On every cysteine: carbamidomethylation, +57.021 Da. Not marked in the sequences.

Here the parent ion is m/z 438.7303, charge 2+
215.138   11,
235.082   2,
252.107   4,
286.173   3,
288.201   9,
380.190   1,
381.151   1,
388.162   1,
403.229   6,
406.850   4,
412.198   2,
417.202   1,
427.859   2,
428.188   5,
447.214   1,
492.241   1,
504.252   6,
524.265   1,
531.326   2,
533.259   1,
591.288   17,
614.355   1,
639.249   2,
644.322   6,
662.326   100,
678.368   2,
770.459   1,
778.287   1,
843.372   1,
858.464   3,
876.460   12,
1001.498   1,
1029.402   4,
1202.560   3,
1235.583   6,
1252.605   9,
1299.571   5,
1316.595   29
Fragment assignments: y4 at 504.252; y5 at 591.288; y6 at 662.326; b2 at 215.138; b3 at 286.173; y6-18 at 644.322
Hits:
- TIASSQNR (prob. 90%)
Modifications: none
Theoretical neutral mass: 875.4461 Da
Error: -0.1 ppm
Matched intensity: 54%
Cleavages seen: 3 of 7
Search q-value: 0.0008
From protein: Prohibitin (phb2.S, Q6DEB3)
Residues: 263-270
Organism: Xenopus laevis
Precursor neutral mass: 875.446 Da
Residues whose order the peaks leave open: T1-I2, S5-R8

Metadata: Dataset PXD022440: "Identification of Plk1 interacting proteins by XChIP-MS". Derived from Xenopus laevis. Conditions of this sample: material: chromatin immunoprecipitate from sperm nuclei replicated in egg extract; extract: formaldehyde cross-linked chromatin immunoprecipitation, in-gel tryptic digest. The protease used was trypsin. The measurements were made on TripleTOF 4600.